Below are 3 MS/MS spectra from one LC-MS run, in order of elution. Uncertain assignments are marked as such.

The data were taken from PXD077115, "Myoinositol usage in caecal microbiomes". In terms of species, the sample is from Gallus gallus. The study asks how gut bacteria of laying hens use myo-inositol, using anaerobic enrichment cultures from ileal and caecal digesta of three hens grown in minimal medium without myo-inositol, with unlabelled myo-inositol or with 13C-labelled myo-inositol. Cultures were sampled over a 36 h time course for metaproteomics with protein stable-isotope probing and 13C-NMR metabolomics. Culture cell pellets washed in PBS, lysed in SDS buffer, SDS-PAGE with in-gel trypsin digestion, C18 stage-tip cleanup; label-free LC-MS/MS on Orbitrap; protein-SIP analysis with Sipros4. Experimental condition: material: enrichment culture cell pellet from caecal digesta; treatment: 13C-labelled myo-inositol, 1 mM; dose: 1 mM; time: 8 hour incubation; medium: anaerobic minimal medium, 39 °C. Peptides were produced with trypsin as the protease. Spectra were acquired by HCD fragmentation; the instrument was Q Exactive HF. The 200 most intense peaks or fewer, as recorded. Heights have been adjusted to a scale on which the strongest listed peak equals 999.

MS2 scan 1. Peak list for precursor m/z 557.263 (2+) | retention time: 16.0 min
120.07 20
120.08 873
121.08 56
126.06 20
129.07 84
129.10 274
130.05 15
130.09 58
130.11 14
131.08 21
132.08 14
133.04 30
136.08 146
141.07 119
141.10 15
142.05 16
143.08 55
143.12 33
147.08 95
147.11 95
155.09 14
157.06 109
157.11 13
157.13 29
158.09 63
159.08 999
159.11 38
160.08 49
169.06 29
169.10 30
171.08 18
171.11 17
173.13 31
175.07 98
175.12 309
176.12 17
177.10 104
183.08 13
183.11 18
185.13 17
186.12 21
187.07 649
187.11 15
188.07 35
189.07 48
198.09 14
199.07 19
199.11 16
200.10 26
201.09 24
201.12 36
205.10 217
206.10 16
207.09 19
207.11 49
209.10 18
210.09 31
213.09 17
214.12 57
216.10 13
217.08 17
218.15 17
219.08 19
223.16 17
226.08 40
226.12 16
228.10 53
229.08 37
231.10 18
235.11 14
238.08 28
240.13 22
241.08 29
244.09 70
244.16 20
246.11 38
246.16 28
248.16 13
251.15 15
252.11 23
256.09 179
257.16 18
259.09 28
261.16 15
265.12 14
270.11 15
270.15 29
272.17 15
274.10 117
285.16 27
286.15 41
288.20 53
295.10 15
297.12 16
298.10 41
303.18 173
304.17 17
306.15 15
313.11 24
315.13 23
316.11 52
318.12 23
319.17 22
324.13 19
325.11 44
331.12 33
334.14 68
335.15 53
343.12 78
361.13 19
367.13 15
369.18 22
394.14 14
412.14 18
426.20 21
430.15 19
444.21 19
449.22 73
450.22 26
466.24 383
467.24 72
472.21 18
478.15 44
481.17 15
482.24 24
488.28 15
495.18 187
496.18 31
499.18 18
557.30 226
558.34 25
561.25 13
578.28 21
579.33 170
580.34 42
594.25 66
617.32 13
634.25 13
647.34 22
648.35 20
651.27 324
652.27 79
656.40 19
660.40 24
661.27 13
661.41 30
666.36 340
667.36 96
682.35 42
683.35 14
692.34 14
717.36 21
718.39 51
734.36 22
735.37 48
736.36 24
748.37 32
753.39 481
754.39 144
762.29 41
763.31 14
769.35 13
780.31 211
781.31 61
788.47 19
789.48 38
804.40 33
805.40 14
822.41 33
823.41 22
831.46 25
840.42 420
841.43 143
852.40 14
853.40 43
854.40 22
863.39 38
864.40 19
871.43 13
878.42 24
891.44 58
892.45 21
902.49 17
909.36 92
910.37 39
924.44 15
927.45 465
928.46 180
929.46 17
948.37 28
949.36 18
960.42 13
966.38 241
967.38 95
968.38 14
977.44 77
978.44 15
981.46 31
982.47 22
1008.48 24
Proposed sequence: no reliable match

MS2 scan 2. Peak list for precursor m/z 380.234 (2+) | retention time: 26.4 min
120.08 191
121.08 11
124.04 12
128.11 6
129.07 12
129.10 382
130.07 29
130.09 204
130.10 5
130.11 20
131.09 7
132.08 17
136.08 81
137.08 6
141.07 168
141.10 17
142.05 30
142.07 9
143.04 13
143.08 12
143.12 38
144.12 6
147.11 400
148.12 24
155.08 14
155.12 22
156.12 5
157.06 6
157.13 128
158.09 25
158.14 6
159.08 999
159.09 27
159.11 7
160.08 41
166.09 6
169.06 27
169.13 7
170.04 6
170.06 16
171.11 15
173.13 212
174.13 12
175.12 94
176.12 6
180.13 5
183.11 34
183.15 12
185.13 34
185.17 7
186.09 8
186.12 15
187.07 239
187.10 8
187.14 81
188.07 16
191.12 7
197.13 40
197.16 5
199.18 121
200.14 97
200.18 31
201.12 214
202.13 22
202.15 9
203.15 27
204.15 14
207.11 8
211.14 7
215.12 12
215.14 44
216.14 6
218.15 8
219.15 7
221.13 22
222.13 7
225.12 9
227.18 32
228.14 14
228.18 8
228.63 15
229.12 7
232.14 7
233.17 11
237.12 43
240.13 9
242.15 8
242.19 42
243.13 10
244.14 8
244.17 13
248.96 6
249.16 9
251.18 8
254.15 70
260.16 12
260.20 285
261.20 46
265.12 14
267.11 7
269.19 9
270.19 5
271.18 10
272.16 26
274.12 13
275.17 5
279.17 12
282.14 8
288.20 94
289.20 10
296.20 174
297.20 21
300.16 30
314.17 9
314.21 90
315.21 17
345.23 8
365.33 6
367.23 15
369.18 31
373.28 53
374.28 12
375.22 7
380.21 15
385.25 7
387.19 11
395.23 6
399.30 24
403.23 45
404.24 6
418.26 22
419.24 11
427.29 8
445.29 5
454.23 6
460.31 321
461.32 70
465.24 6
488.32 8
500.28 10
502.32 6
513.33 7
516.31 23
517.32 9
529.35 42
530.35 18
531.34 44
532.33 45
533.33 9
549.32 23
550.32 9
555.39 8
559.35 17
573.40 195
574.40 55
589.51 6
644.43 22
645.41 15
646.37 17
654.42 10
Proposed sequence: DAISLIK, more likely than not / DAISILK, less likely
Fragment annotation (first sequence): 129.10 (y1-H2O) | 130.09 (y1-NH3) | 131.09 (y1-NH3 isotope) | 147.11 (y1) | 148.12 (y1 isotope) | 157.13 (int AI-CO) | 158.14 (int AI-CO isotope) | 159.08 (a2) | 160.08 (a2 isotope) | 169.06 (b2-H2O) | 173.13 (int IS-CO) | 174.13 (int IS-CO isotope) | 183.11 (int IS-H2O) | 185.13 (int AI) | 187.07 (b2) | 188.07 (b2 isotope) | 199.18 (int LI-CO) | 200.18 (int LI-CO isotope) | 201.12 (int IS) | 202.13 (int IS isotope) | 227.18 (int LI) | 228.18 (int LI isotope) | 242.19 (y2-H2O) | 260.20 (y2) | 261.20 (y2 isotope) | 272.16 (a3) | 282.14 (b3-H2O) | 300.16 (b3) | 314.21 (y6-NH3^2+) | 369.18 (b4-H2O) | 373.28 (y3) | 374.28 (y3 isotope) | 385.25 (int AISL) | 387.19 (b4) | 427.29 (int ISLI) | 460.31 (y4) | 461.32 (y4 isotope) | 555.39 (y5-H2O) | 573.40 (y5) | 574.40 (y5 isotope) | 644.43 (y6)

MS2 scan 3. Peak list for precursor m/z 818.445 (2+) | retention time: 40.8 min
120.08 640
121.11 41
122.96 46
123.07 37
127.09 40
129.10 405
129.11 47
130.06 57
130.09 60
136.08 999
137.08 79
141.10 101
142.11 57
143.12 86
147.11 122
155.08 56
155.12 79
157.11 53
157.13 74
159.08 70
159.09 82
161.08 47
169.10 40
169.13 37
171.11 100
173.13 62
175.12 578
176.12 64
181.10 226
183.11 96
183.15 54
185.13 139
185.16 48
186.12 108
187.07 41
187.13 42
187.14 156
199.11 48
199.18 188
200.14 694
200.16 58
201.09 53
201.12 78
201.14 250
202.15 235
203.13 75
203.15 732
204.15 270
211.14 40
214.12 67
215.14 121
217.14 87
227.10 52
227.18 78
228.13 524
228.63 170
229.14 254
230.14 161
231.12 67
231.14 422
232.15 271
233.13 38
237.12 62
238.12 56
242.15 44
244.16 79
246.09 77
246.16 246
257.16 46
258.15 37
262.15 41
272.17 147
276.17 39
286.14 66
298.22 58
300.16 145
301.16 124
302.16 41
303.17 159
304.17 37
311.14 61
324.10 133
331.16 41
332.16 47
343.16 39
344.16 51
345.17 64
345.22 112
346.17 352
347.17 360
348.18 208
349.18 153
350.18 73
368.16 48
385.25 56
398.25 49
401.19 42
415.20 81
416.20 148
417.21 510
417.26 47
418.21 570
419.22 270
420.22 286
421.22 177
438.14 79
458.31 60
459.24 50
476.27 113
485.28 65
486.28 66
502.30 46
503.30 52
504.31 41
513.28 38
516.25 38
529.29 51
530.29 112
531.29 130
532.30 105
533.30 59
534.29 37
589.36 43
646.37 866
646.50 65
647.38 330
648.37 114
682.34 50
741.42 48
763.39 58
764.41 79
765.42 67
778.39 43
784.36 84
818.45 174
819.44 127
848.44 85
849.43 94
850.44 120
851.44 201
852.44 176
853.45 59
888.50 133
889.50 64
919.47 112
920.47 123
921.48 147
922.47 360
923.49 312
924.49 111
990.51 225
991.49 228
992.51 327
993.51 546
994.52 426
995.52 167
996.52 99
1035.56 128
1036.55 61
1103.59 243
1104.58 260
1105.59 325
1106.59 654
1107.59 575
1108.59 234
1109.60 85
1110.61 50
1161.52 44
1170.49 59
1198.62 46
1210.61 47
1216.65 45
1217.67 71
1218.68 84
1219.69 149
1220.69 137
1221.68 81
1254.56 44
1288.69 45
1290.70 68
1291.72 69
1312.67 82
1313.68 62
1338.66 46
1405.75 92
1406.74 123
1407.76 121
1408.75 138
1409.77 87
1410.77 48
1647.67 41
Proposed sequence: no peptide assigned